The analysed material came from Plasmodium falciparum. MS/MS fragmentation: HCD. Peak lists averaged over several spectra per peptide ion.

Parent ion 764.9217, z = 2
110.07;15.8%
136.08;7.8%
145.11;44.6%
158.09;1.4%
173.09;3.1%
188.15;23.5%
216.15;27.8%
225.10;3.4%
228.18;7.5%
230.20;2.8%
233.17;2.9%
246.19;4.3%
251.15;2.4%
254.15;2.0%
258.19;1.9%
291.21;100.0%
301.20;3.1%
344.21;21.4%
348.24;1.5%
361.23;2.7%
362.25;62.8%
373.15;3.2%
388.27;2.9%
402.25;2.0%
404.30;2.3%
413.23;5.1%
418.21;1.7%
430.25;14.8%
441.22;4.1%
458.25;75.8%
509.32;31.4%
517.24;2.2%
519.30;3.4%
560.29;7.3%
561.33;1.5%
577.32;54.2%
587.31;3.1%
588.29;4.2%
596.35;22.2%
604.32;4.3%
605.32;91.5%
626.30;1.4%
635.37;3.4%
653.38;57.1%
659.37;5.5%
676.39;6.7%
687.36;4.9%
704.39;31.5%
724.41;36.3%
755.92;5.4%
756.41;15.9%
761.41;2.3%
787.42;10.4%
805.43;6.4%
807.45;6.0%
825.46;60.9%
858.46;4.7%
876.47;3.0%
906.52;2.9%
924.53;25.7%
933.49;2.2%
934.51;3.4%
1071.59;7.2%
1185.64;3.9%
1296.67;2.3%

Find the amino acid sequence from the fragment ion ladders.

The uncharged mass of the precursor at m/z 764.9217 (2+) is 1527.829 Da.

The y series goes from the C-terminus, and its starting value is water plus a proton (19.018):
y1 291.21: +272.19 = K(+144.10)
y2 362.25: +71.04 = A
y3 509.32: +147.07 = F
y4 596.35: +87.03 = S
y5 653.38: +57.03 = G
y6 724.41: +71.03 = A
y7 825.46: +101.05 = T
y8 924.53: +99.07 = V
y9 1071.59: +147.06 = F
y10 1185.64: +114.05 = N
Step from the final y ion to the whole peptide (MH+): 343.20 = a mass that would fit A + Q, after taking off the terminal +144.10

b ladder from the N-terminus, baseline proton = 1.007:
b1 216.15: +215.14 = A with the terminal +144.10
b2 344.21: +128.06 = Q
b3 458.25: +114.04 = N
b4 605.32: +147.07 = F
b5 704.39: +99.07 = V
b6 805.43: +101.04 = T
b7 876.47: +71.04 = A
b8 933.49: +57.02 = G

Result: [+144.1021]-AQNFVTAGSFAK[+144.1021], 1527.829 Da (calculated).

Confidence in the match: 0.99
Assignments:
| m/z | ion |
|---|---|
| 145.11 | intact tag |
| 173.09 | TA internal |
| 188.15 | a1 |
| 216.15 | b1 |
| 291.21 | y1 |
| 344.21 | b2 |
| 362.25 | y2 |
| 430.25 | a3 |
| 441.22 | b3-NH3 |
| 458.25 | b3 |
| 509.32 | y3 |
| 577.32 | a4 |
| 587.31 | b4-H2O |
| 588.29 | b4-NH3 |
| 596.35 | y4 |
| 605.32 | b4 |
| 635.37 | y5-H2O |
| 653.38 | y5 |
| 676.39 | a5 |
| 687.36 | b5-NH3 |
| 704.39 | b5 |
| 724.41 | y6 |
| 755.92 | p-H2O(2+) |
| 756.41 | p-NH3(2+) |
| 787.42 | b6-H2O |
| 805.43 | b6 |
| 807.45 | y7-H2O |
| 825.46 | y7 |
| 858.46 | b7-H2O |
| 876.47 | b7 |
| 906.52 | y8-H2O |
| 924.53 | y8 |
| 933.49 | b8 |
| 1071.59 | y9 |
| 1185.64 | y10 |
| 1296.67 | y11-NH3 |